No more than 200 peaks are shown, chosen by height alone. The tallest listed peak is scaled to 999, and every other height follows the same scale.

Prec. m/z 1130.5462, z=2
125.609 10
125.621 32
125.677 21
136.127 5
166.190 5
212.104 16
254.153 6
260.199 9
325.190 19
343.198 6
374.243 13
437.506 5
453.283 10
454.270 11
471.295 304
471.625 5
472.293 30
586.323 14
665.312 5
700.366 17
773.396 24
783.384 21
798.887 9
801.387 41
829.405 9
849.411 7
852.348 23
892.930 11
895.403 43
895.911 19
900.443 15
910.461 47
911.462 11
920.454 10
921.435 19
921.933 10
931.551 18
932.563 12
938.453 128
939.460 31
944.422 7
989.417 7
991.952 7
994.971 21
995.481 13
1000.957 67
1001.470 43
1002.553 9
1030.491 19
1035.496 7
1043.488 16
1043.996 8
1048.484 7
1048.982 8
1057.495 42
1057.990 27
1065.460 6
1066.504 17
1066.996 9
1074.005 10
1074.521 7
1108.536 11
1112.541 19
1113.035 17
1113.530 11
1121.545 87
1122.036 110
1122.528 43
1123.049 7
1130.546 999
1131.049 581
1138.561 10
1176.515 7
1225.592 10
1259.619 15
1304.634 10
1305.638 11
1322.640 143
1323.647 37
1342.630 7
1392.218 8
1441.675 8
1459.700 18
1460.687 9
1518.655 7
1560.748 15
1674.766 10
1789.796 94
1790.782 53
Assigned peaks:
  1130.546 parent(2+)
  1131.049 parent(2+) 13C
  471.295 y4
  1322.640 y12
  938.453 b9
  1789.796 b17
  1121.545 parent-H2O(2+)
  1000.957 b19(2+)
  910.461 a9
  895.403 b17(2+)
  1057.495 b20(2+)
  801.387 b8
  1323.647 y12 13C
  939.460 b9 13C
  1057.990 b20(2+) 13C
  773.396 a8
  783.384 b8-H2O
  994.971 y18(2+)
  921.435 y17(2+)
  1030.491 y19(2+)
  895.911 b17(2+) 13C
  325.190 int(PNL)
  1459.700 y13
  700.366 y6
  212.104 int(PN)
  900.443 y8
  1560.748 b15
  586.323 y5
  374.243 y3
  995.481 y18(2+) 13C
  454.270 y4-NH3
  892.930 y16(2+)
  911.462 a9 13C
  1305.638 y12-H2O 13C
  1304.634 y12-H2O
  1225.592 y11
  1074.005 y20(2+)
  1674.766 b16
  920.454 b9-H2O
  453.283 y4-H2O
  921.933 y17(2+) 13C
  1138.561 y10
  829.405 y7
  798.887 y14(2+)
  260.199 y2
  1441.675 y13-H2O
  1048.982 b20-H2O(2+) 13C
  1035.496 b10
  849.411 y15(2+)
  991.952 b19-H2O(2+)
  1048.484 b20-H2O(2+)
  1342.630 b13-H2O
  254.153 b3-H2O
Candidate: ISAFGSTHHPSHTAENDPNLK (almost certain, 99%)
Elemental formula: C97H146N30O33; Monoisotopic mass: 2259.0669 Da; Mass error: +4.9 ppm; Matched intensity: 83%; Backbone bonds with an ion: 19 of 20; Protein: Citramalate synthase (DVU_1914, Q72AS7); Order not shown by the fragments: H12-T13

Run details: Species in the dataset: Nitratidesulfovibrio vulgaris str. Hildenborough and Methanococcus maripaludis S2. Sample details: material: whole cells; medium: CCMA medium, anaerobic, 37 °C; time: stationary phase. Proteolysis: trypsin. How were the spectra acquired? On Orbitrap Exploris 480, using HCD.